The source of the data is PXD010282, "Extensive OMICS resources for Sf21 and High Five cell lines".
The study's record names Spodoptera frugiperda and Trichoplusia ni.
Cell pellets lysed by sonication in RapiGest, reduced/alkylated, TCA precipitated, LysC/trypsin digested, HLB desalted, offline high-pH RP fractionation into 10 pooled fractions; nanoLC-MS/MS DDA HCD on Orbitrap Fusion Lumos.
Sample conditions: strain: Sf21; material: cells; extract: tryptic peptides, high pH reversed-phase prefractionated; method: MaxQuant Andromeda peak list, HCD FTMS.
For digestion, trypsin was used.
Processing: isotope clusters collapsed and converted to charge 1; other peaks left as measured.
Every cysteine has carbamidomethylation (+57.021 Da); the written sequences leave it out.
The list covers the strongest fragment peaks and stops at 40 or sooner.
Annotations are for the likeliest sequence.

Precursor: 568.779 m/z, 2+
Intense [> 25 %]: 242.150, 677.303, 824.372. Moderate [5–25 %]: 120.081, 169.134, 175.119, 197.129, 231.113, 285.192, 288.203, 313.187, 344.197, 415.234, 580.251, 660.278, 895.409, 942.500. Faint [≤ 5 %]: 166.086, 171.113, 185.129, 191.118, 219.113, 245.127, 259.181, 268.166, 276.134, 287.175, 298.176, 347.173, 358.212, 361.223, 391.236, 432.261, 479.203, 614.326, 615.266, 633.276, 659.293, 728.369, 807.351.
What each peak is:
175.119  y1 +R
479.203  y4 +GCS
580.251  y5 +T
677.303  y6 +P
824.372  y7 +F
895.409  y8 +A
242.150  b3 +AGL
313.187  b4 +A
245.127  y2-NH3
659.293  y6-H2O
660.278  y6-NH3
807.351  y7-NH3
285.192  a4
171.113  internal-GL
185.129  internal-LA
191.118  internal-AF-CO
219.113  internal-AF
120.081  imm(F)
Candidates: {"AGLAFPTGCSR": "99%"}
PTMs: only the fixed ones
Chemical formula: C48H77N15O15S
Calculated mass: 1135.5444 Da
Matched intensity: 70%
Bonds covered: 6 of 10
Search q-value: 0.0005
Order not fixed by the main ion series: A1-L3, G8-S10